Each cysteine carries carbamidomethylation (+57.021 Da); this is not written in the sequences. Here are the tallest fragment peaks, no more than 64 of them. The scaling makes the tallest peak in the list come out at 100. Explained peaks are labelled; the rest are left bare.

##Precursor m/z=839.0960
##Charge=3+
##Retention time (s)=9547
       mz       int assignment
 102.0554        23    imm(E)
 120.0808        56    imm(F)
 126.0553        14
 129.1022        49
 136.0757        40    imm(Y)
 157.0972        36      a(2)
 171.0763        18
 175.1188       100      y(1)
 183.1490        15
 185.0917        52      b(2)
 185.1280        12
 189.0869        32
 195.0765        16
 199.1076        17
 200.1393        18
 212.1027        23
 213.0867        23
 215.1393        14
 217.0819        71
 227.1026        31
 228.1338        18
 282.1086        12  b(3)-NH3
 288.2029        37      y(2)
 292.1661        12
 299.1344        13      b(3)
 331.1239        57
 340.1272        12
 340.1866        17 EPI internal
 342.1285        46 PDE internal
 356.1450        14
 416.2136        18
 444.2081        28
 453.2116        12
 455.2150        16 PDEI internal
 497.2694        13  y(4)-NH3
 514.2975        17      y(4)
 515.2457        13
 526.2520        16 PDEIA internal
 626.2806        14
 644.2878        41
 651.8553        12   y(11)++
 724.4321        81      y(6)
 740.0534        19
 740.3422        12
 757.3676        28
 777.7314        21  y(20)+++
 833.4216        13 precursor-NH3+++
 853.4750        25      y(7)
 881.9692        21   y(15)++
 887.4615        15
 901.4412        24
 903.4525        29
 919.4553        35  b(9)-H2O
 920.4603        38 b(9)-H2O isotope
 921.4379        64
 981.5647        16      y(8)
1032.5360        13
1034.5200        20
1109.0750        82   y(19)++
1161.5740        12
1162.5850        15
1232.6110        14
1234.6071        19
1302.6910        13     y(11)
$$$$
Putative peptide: SPNPDEIALFESAYKEPIPEIR (prob. 0.90)
Modifications: none
Elemental formula: C114H175N27O37
Calculated mass: 2514.2642 Da
Error: +0.8 ppm
Share of listed intensity explained: 49%
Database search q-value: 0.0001
Measured neutral mass: 2514.266 Da

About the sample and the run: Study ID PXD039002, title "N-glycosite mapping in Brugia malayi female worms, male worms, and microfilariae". The sample was obtained from Brugia malayi. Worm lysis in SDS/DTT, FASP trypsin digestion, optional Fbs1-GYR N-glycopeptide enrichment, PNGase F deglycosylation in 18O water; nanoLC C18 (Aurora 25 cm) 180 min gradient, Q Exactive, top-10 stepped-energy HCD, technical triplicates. Sample conditions: material: whole worms; time: adult male; treatment: PNGase F deglycosylation in 18O water; extract: total tryptic peptides (no enrichment). Digested with trypsin. What were the spectra measured on? Q Exactive.